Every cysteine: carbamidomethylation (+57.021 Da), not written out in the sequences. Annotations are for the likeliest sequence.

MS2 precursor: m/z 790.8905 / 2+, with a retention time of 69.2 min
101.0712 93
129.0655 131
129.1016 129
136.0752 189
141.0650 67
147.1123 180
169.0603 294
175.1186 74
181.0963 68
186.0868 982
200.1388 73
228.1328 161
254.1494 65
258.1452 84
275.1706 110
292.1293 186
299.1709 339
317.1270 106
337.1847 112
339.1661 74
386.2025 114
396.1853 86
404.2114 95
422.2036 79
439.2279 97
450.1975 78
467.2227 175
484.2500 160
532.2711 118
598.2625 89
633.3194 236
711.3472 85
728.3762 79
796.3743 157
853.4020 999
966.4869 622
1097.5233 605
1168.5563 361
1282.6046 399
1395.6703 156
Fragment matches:
y1 +K	147.1123
y2 +Q	275.1706
y3 +E	404.2114
y4 +Q	532.2711
y5 +T	633.3194
y6 +Y	796.3743
y7 +G	853.4020
y8 +L	966.4869
y9 +M	1097.5233
y10 +A	1168.5563
y11 +N	1282.6046
b2 +GQ	186.0868
b3 +L	299.1709
b5 +NA	484.2500
b7 +ML	728.3762
y1-H2O	129.1016
y2-NH3	258.1452
y3-H2O	386.2025
b2-NH3	169.0603
b4-NH3	396.1853
b5-NH3	467.2227
b6-NH3	598.2625
b7-NH3	711.3472
int LN-CO	200.1388
int LN	228.1328
int NAM	317.1270
int GYTQ	450.1975
imm(Q)	101.0712
imm(Y)	136.0752
Best candidate: GQLNAMLGYTQEQK, 99%
Calculated monoisotopic mass: 1579.7664 Da
Matched intensity: 87%
Bonds covered: 12 of 13
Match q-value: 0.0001
Residues whose order the peaks leave open: G1-Q2

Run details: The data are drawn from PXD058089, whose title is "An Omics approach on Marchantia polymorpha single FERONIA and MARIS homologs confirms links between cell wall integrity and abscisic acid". Sample origin: Marchantia polymorpha. Experimental condition: run type: fraction series; material: thallus with rhizoids; pooled conditions: Tak-1, Tak-2, Mpfer-1, Mpmri-1; extract: strong cation exchange fractionation; fraction: SCX fraction 6. Cleaved with trypsin. These are HCD spectra acquired on Q Exactive Plus.